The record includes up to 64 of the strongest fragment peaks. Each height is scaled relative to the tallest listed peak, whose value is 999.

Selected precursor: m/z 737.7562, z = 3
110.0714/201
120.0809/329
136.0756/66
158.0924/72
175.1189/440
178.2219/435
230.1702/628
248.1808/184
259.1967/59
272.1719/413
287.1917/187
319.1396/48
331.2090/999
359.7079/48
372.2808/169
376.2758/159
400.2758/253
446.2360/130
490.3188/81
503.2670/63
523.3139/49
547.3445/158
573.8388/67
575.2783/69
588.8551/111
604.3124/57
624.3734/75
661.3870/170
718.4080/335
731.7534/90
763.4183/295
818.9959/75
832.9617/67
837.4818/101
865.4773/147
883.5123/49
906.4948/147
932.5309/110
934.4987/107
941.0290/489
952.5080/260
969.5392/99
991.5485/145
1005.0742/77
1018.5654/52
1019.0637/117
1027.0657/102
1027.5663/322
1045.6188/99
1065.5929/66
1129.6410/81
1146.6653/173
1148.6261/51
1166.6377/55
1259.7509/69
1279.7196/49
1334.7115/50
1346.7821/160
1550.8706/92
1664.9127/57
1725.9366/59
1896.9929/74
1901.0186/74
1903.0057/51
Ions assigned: 175.1189 (y1), 331.2090 (y3), 446.2360 (y4), 575.2783 (y5), 932.5309 (y6), 1045.6188 (y7), 523.3139 (y7++), 1146.6653 (y8), 573.8388 (y8++), 1259.7509 (y9), 1346.7821 (y10), 1550.8706 (y12), 1664.9127 (y13), 832.9617 (y13++), 906.4948 (y14++), 287.1917 (b1), 400.2758 (b2), 547.3445 (b3), 661.3870 (b4), 718.4080 (b5), 865.4773 (b6), 952.5080 (b7), 1065.5929 (b8), 1166.6377 (b9), 1279.7196 (b10), 818.9959 (b11++), 883.5123 (b12++), 941.0290 (b13++), 969.5392 (b14++), 158.0924 (y1-NH3), 1129.6410 (y8-NH3), 934.4987 (b7-H2O), 1148.6261 (b9-H2O), 259.1967 (a1), 372.2808 (a2), 837.4818 (a6), 731.7534 (precursor-H2O+++), 319.1396 (internal-FNG), 120.0809 (imm. F), 230.1702 (intact tag)
Candidate sequences: {"(tmt)-GIFNGFSITLK(tmt)EDGVR": 0.99}
Theoretical neutral mass: 2210.2465 Da
Mass error: +0.1 ppm
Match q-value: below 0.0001
Protein match: Solute carrier family 25 member 3 (Slc25a3, Q8VEM8)
Position in protein: 97-112
Protein's organism: Mus musculus
Observed mass: 2210.247 Da
Residues whose order the peaks leave open: none

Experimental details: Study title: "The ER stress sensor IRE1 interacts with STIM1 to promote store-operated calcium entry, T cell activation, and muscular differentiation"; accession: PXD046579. Derived from Mus musculus. Phosphoproteomic comparison of IRE1 knockout mouse embryonic fibroblasts with knockout cells re-expressing HA-tagged IRE1, grown in 25 mM glucose medium. Biological replicates of both genotypes were TMT-labelled, pooled and analysed in a single multiplexed run after phosphopeptide enrichment. Proteolysis was carried out with trypsin. The measurements used Orbitrap Fusion Lumos as the mass spectrometer and HCD for fragmentation.